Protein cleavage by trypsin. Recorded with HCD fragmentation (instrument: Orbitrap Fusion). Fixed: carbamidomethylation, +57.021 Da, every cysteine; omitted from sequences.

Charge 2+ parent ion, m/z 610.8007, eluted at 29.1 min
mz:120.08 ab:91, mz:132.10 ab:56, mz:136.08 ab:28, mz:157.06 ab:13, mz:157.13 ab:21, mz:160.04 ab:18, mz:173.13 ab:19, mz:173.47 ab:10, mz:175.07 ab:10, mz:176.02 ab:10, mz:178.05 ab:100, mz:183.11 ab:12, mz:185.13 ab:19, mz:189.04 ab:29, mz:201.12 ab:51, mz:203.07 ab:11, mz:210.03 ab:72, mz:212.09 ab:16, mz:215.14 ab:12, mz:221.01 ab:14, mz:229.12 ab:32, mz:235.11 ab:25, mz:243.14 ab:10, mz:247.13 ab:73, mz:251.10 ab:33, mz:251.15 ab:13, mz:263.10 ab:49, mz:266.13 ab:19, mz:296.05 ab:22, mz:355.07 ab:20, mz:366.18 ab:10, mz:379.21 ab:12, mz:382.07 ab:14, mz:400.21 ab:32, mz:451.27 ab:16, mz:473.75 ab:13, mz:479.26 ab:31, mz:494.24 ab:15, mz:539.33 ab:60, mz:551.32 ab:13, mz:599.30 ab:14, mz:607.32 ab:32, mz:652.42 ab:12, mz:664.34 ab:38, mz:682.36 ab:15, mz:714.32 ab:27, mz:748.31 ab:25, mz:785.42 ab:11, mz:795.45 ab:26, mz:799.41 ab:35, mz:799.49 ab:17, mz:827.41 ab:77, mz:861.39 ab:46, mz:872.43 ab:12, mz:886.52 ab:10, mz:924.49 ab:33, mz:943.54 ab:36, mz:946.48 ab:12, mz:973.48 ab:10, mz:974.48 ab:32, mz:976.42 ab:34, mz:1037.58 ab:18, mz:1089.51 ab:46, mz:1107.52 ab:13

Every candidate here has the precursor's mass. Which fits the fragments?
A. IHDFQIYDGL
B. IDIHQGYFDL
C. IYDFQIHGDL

Chosen: B (IDIHQGYFDL).

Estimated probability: 0.99
Ions assigned: F immonium at 120.08, y1 at 132.10, Y immonium at 136.08, a2 at 201.12, b2 at 229.12, y2 at 247.13, internal-DIH at 366.18, internal-IHQ at 379.21, a4 at 451.27, b4 at 479.26, internal-DIHQ at 494.24, b5 at 607.32, b6 at 664.34, a7 at 799.41, b7 at 827.41, y7-H2O at 861.39, a8 at 946.48, b8 at 974.48, b9 at 1089.51, y9 at 1107.52